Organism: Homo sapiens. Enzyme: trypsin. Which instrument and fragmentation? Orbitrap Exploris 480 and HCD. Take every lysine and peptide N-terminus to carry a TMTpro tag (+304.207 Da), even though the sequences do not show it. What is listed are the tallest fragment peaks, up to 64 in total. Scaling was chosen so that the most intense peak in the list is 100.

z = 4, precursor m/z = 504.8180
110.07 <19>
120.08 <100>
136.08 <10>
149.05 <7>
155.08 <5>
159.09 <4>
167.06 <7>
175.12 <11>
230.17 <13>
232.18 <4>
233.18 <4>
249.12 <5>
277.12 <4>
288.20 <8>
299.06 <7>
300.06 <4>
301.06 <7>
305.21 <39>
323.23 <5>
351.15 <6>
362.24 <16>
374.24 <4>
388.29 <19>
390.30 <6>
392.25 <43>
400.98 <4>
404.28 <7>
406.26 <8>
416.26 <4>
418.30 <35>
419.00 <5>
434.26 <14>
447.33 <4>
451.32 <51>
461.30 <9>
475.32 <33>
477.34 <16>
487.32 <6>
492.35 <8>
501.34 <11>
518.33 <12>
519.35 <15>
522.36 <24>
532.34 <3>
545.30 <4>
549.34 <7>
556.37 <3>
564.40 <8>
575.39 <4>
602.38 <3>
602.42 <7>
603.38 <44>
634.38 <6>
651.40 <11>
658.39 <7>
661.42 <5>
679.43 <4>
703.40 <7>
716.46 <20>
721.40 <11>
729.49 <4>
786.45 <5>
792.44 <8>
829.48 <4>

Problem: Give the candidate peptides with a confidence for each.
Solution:
1. SLESALKDLK [99%]

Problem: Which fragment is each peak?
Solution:
451.32	y1
392.25	b1
305.21	whole tag
477.34	a2
721.40	b4
564.40	y2
792.44	b5
703.40	b4-H2O
487.32	b2-H2O
634.38	b3
661.42	y3-H2O
679.43	y3
556.37	y4++

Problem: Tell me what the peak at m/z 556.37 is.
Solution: m/z 556.37: y4++, the last 4 residues (KDLK), charge 2+.

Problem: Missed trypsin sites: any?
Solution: The number of missed sites is 1: after K7.